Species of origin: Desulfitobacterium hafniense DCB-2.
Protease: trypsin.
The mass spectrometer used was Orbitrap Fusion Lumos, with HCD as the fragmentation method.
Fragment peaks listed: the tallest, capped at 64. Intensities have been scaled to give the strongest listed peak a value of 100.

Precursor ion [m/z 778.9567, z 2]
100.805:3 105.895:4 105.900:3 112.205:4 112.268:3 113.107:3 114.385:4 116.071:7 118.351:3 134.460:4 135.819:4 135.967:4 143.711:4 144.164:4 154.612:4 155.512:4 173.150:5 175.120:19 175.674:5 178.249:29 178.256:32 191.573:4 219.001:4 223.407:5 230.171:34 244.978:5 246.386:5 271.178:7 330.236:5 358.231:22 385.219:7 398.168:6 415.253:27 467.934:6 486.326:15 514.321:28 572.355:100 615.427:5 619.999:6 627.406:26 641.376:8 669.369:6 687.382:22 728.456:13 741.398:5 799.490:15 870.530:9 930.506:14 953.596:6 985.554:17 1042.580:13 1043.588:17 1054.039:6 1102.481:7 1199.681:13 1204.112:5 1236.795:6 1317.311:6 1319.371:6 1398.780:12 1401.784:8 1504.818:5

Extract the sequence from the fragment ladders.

The precursor at m/z 778.9567, charge 2+, has a neutral mass of 1555.899 Da.

Stepping through the y ions from the C-terminus, beginning from water plus a proton (19.018):
y1 175.120: +156.102 = R
y ion 572.355: +397.235 = an unread stretch
y ion 687.382: +115.027 = tentatively D
y ion 930.506: +243.124 = possibly R + S (order not shown)
y ion 1043.588: +113.082 = L/I
y ion 1199.681: +156.093 = possibly R, or G + V (order not shown)
Delta (MH+ - last y): 357.23 = Q with the terminal +229.16

Take a proton (1.007) as the start and read the b series from the N-terminus:
b1 358.231: +357.224 = Q with the terminal +229.16
b2 415.253: +57.022 = G
b3 514.321: +99.068 = V
b4 627.406: +113.085 = L/I
b5 728.456: +101.050 = T
b6 799.490: +71.034 = A
b7 870.530: +71.040 = A
b8 985.554: +115.024 = tentatively D
b9 1042.580: +57.026 = G

From b 1042.580, y 175.120 and the neutral mass: 340.21 = an unread stretch

The steps fix (tmt)-QGVLTAA{115.024}G{340.21}R, where a mass stands for residues that they leave open. Each L may be isoleucine.

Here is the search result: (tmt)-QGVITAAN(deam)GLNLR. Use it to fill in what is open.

N(deam) weighs 115.027, for the gap of 115.024.
LNL weighs 340.211, for the gap of 340.21.
Its calculated mass is 1555.888 Da, and the precursor gives 1555.899.

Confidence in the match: firm
Assigned peaks:
ion	m/z
y1	175.12
y5	572.36
y6	687.38
y9	930.51
y10	1043.59
y12	1199.68
b1	358.23
b2	415.25
b3	514.32
b4	627.41
b5	728.46
b6	799.49
b7	870.53
b8	985.55
b9	1042.58
y2-NH3	271.18
y3-NH3	385.22
y7-NH3	741.40
a1	330.24
a3	486.33
whole tag	230.17